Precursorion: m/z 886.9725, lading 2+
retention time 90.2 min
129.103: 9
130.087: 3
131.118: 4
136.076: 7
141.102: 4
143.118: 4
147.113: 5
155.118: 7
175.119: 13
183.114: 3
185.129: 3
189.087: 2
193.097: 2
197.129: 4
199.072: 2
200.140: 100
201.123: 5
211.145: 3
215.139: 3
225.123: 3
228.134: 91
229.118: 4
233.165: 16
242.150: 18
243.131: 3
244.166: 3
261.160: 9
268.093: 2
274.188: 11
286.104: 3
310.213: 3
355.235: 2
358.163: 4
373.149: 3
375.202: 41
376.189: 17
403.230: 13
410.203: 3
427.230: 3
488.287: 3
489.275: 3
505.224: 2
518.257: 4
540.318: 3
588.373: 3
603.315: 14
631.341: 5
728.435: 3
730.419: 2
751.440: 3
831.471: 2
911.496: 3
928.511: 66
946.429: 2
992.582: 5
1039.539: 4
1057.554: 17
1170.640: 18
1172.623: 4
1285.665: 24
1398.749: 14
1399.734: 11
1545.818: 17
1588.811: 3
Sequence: [Carbamidomethyl]-AIFVDLEPTVIDEVR
Estimated probability: 0.70
Neutral mass: 1771.930 Da
Peak identities: 175.119 is y1 | 242.150 is b2 | 274.188 is y2 | 358.163 is internal-DLE | 403.230 is y3 | 488.287 is b4 | 518.257 is y4 | 603.315 is b5 | 631.341 is y5 | 928.511 is y8 | 1039.539 is y9-H2O | 1057.554 is y9 | 1170.640 is y10 | 1285.665 is y11

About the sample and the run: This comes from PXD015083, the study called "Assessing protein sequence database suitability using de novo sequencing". Proteins were proteolysed with trypsin. The experiment used HCD for fragmentation.